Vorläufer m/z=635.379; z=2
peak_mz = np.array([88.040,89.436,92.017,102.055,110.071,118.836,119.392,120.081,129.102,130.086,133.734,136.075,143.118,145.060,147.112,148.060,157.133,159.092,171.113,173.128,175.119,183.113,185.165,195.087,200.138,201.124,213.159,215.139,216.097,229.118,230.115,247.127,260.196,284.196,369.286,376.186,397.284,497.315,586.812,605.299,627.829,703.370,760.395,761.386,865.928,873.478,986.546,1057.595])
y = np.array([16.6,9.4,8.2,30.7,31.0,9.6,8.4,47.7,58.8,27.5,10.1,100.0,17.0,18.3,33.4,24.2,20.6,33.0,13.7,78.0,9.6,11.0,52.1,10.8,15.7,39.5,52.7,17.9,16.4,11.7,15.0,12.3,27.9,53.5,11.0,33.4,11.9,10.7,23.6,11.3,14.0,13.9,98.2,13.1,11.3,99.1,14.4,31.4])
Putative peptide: LVAILGGQETIR [99%]
PTMs: none
Elemental formula: C56H100N16O17
Backbone bonds with an ion: 6 of 11
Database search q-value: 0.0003
Protein: Aspartate--tRNA ligase (aspS, A5FKJ2)
Species: Flavobacterium johnsoniae
Precursor neutral mass: 1268.743 Da
Order not shown by the fragments: L1-V2, G7-I11
Fragment annotation: y1+ = 175.119; y6+ = 703.370; y7+ = 760.395; y8+ = 873.478; y10+ = 1057.595; b2+ = 213.159; b3+ = 284.196; b4+ = 397.284; a2+ = 185.165; a4+ = 369.286; imm(E) = 102.055

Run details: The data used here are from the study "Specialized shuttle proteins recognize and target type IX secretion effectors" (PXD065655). The sample derives from Flavobacterium johnsoniae. Recorded for this sample: strain: CJ1827 (streptomycin-resistant derivative of ATCC 17061); material: cell lysate; medium: Casitone Yeast Extract (CYE); extract: anti-GFP co-immunoprecipitation after DSSO cross-linking. The proteins underwent trypsin digestion. Data were collected on Q Exactive Plus. The peak lists were processed by MaxQuant, which moves fragments of known charge to their 1+ m/z.